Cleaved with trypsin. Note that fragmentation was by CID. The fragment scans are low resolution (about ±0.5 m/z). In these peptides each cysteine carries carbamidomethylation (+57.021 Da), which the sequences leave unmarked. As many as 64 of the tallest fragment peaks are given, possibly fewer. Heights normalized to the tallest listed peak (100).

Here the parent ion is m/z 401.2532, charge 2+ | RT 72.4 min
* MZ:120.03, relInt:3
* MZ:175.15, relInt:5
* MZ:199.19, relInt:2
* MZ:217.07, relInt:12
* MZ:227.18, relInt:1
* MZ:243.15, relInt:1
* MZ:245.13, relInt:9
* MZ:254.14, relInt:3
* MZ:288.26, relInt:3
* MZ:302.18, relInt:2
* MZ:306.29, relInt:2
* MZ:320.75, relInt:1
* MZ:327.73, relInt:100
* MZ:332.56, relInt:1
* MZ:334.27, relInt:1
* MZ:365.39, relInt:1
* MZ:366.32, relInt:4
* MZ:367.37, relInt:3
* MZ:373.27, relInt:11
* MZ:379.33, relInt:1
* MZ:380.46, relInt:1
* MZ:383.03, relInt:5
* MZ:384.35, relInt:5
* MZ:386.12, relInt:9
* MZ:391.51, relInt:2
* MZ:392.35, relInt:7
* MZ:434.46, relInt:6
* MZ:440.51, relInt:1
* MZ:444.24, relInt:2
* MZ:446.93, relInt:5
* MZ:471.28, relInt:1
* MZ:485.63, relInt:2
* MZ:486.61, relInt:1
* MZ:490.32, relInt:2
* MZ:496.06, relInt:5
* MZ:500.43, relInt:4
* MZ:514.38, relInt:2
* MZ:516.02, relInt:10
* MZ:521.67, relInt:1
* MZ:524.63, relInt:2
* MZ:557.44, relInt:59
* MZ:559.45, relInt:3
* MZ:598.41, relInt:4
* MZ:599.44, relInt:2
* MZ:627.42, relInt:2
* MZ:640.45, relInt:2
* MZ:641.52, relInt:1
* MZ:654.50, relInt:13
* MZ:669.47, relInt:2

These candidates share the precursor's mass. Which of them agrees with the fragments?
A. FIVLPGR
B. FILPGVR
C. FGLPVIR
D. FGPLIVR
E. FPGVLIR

Select E (FPGVLIR). Ion types: b and y; matched: 4 for A, 5 for B, 7 for C, 6 for D and 10 for E.

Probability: 0.99
Fragment matches: {"y6++": 327.73, "y5+": 557.44, "y6+": 654.50, "a2+": 217.07, "a4+": 373.27, "b2+": 245.13, "parent-H2O++": 392.35, "y1+": 175.15, "y3-NH3+": 384.35, "y4+": 500.43, "y2+": 288.26, "b3+": 302.18, "b6+": 627.42}